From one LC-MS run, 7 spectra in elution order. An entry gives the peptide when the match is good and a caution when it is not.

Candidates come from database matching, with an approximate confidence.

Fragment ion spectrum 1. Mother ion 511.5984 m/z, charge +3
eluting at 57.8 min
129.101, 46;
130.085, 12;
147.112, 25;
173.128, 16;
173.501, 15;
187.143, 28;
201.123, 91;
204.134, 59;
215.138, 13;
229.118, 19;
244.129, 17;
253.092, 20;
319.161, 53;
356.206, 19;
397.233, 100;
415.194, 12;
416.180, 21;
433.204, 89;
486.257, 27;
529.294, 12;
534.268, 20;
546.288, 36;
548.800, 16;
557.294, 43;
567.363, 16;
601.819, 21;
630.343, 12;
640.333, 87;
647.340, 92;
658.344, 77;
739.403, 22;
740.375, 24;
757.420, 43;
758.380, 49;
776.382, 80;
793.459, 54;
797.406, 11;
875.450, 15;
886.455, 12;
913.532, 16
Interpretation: KDEIATVETINN[Deamidated]GK, 0.99
Chemical formula: C64H109N17O26
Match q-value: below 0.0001
Taxon: Mus musculus
Assignments:
m/z 129.101: y(1)-18
m/z 130.085: y(1)-17
m/z 147.112: y(1)
m/z 173.128: internal-TV-28
m/z 187.143: internal-TI-28
m/z 201.123: internal-TV
m/z 204.134: y(2)
m/z 215.138: internal-TI
m/z 229.118: internal-VE
m/z 244.129: b(2)
m/z 319.161: y(3)
m/z 415.194: y(4)-18
m/z 416.180: y(4)-17
m/z 433.204: y(4)
m/z 486.257: b(4)
m/z 546.288: y(5)
m/z 557.294: b(5)
m/z 630.343: a(6)
m/z 640.333: b(6)-18
m/z 647.340: y(6)
m/z 658.344: b(6)
m/z 739.403: b(7)-18
m/z 740.375: b(7)-17
m/z 757.420: b(7)
m/z 758.380: y(7)-18
m/z 776.382: y(7)
m/z 875.450: y(8)
m/z 886.455: b(8)

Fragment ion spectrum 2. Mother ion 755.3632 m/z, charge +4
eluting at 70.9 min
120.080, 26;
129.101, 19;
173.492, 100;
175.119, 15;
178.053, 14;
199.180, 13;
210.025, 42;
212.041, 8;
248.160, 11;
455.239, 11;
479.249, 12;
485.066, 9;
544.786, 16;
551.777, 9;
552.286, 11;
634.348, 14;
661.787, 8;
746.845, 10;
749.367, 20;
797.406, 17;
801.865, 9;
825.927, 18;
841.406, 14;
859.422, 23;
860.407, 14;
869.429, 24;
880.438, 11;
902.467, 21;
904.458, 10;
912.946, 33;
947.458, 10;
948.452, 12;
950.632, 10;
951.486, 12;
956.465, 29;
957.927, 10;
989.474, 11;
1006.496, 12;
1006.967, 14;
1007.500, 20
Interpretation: TKSENGLEFTSSGSANTETTKVN[Deamidated]GSLETK, 0.85; else anything else, 0.15
Chemical formula: C124H204N34O53
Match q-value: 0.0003
Taxon: Mus musculus
Assignments:
m/z 120.080: immonium F
m/z 129.101: y(1)-18
m/z 248.160: y(2)
m/z 634.348: y(6)
m/z 749.367: y(7)
m/z 797.406: y(15)^2
m/z 841.406: b(8)-18
m/z 859.422: b(8)
m/z 860.407: y(17)-18^2
m/z 869.429: y(17)^2
m/z 912.946: y(18)^2
m/z 947.458: y(19)-18^2
m/z 956.465: y(19)^2
m/z 989.474: b(9)-17
m/z 1006.496: b(9)
m/z 1006.967: y(20)^2

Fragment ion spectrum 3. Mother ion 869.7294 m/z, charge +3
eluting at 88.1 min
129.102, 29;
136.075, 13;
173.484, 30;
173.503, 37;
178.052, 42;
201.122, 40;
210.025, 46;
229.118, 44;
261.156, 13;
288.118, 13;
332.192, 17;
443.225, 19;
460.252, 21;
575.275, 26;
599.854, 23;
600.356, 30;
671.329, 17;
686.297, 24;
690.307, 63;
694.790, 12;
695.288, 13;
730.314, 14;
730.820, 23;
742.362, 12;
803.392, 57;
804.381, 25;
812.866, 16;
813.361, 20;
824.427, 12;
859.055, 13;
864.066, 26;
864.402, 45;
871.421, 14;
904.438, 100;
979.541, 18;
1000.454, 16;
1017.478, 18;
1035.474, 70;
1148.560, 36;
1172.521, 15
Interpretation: VEEANKAEEN[Deamidated]GSEALMTLDDQANK, 0.95
Chemical formula: C105H171N29O46S
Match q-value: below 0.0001
Taxon: Mus musculus
Assignments:
m/z 129.102: y(1)-18
m/z 201.122: a(2)
m/z 229.118: b(2)
m/z 261.156: y(2)
m/z 288.118: internal-SEA
m/z 332.192: y(3)
m/z 443.225: y(4)-17
m/z 460.252: y(4)
m/z 575.275: y(5)
m/z 671.329: b(6)
m/z 690.307: y(6)
m/z 694.790: b(13)^2
m/z 695.288: b(13)^2 iso1
m/z 730.314: b(14)^2
m/z 730.820: b(14)^2 iso1
m/z 742.362: b(7)
m/z 803.392: y(7)
m/z 864.066: precursor-17^3
m/z 864.402: precursor-17^3 iso1
m/z 871.421: b(8)
m/z 904.438: y(8)
m/z 1000.454: b(9)
m/z 1017.478: y(9)-18
m/z 1035.474: y(9)
m/z 1148.560: y(10)
m/z 1172.521: b(11)

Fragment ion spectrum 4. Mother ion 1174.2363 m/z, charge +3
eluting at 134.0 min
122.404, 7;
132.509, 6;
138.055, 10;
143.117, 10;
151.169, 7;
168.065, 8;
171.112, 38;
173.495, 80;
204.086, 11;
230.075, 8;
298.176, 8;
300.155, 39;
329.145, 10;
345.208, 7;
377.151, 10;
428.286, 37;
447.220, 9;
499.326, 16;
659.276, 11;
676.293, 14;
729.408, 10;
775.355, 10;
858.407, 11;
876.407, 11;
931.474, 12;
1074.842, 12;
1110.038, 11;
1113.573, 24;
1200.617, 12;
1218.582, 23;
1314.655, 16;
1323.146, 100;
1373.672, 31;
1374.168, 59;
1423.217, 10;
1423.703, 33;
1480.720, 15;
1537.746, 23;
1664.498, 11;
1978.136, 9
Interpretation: VAEFNN[Deamidated]VTPLSEEEVTSVKDMSPSAETEAPLAK, 0.85; else VAEFN[Deamidated]NVTPLSEEEVTSVKDMSPSAETEAPLAK, 0.05
The fragments leave the site open.
Chemical formula: C151H242N36O58S
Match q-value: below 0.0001
Taxon: Mus musculus
Assignments (best match):
m/z 143.117: a(2)
m/z 171.112: b(2)
m/z 230.075: internal-NN[Deamidated]
m/z 298.176: internal-VTP
m/z 300.155: b(3)
m/z 329.145: internal-NN[Deamidated]V
m/z 428.286: y(4)
m/z 447.220: b(4)
m/z 499.326: y(5)
m/z 659.276: b(6)-17
m/z 676.293: b(6)
m/z 729.408: y(7)
m/z 775.355: b(7)
m/z 858.407: b(8)-18
m/z 876.407: b(8)
m/z 931.474: y(18)^2
m/z 1110.038: y(21)^2
m/z 1113.573: y(11)
m/z 1200.617: y(12)
m/z 1314.655: y(25)-17^2
m/z 1323.146: y(25)^2
m/z 1373.672: y(26)^2
m/z 1374.168: y(26)^2 iso1
m/z 1423.217: y(27)^2
m/z 1480.720: y(28)^2
m/z 1537.746: y(29)^2

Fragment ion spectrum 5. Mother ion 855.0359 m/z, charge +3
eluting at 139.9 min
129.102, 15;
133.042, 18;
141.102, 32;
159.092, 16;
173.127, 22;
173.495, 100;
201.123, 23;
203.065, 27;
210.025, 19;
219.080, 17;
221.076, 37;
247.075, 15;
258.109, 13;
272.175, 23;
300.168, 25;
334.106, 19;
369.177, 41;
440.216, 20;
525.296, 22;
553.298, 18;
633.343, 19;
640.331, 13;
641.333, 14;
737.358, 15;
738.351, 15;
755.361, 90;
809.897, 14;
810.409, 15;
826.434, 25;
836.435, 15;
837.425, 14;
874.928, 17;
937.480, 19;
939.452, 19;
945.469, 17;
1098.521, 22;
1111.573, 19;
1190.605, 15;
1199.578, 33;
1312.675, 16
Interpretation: IWGPAPFIDHQNIEEEC[Carbamidomethyl]SSMDS isolated at M+1, 0.60; else anything else, 0.40
Assignments:
m/z 133.042: immonium C(cam)
m/z 159.092: immonium W
m/z 203.065: y(2)-18
m/z 221.076: y(2)
m/z 272.175: a(2)
m/z 300.168: b(2)
m/z 334.106: y(3)-18
m/z 809.897: b(14)^2

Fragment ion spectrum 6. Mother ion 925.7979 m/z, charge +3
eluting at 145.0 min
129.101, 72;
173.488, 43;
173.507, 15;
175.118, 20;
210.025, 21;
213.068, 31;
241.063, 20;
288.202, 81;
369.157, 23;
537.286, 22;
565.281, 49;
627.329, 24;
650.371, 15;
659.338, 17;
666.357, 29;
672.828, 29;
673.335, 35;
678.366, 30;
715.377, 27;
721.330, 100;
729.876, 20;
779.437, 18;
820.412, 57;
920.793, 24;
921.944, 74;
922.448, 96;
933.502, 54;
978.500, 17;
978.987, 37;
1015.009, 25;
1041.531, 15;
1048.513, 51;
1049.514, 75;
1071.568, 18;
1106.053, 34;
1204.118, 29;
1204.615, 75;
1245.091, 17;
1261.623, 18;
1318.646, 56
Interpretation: C[Pyro-carbamidomethyl]PKPVIAAIHGGC[Carbamidomethyl]IGGGVDLVSAC[Carbamidomethyl]DIR, 0.75; else anything else, 0.25
Assignments:
m/z 175.118: y(1)
m/z 213.068: a(2)
m/z 241.063: b(2)
m/z 288.202: y(2)
m/z 369.157: b(3)
m/z 537.286: a(5)
m/z 565.281: b(5)
m/z 650.371: a(6)
m/z 672.828: b(13)^2
m/z 673.335: b(13)^2 iso1
m/z 678.366: b(6)
m/z 721.330: y(6)
m/z 820.412: y(7)
m/z 921.944: b(19)^2
m/z 922.448: b(19)^2 iso1
m/z 978.500: b(20)^2
m/z 1048.513: y(9)
m/z 1049.514: y(21)^2
m/z 1106.053: y(22)^2
m/z 1204.118: y(24)^2
m/z 1204.615: y(11)
m/z 1261.623: y(12)
m/z 1318.646: y(13)

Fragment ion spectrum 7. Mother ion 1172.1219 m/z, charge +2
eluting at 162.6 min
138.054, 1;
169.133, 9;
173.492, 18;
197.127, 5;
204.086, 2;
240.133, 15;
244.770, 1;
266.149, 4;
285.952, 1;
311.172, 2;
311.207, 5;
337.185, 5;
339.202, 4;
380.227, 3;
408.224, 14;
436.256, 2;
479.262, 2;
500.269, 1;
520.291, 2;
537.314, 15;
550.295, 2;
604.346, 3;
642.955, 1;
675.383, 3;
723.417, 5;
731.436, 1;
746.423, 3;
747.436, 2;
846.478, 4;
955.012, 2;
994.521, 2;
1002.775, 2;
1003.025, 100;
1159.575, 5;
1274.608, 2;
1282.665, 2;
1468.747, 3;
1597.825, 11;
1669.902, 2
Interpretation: AAPVPPAAAPLLDFSSDSVPPAPR, 0.90
Chemical formula: C107H167N27O32
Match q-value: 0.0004
Taxon: Mus musculus
Cleavage: one end was not made by the enzyme
Assignments:
m/z 169.133: internal-PV-28
m/z 197.127: internal-PV
m/z 240.133: b(3)
m/z 266.149: internal-PPA
m/z 311.172: internal-PAAA
m/z 311.207: a(4)
m/z 337.185: internal-PPAA
m/z 339.202: b(4)
m/z 408.224: internal-PPAAA
m/z 436.256: b(5)
m/z 520.291: y(5)-17
m/z 537.314: y(5)
m/z 604.346: b(7)
m/z 675.383: b(8)
m/z 723.417: y(7)
m/z 746.423: b(9)
m/z 994.521: y(20)-17^2
m/z 1003.025: y(20)^2
m/z 1159.575: y(11)
m/z 1274.608: y(12)
m/z 1597.825: y(15)

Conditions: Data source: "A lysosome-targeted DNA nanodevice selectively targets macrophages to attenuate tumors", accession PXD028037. The specimen is from Mus musculus. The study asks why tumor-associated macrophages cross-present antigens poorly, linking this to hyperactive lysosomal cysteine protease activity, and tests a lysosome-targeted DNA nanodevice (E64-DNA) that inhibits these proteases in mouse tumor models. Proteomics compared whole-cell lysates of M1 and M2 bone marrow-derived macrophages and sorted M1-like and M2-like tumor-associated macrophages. The proteins were cleaved with trypsin. Peptides were fragmented with HCD and the spectra were recorded on Orbitrap Fusion Lumos.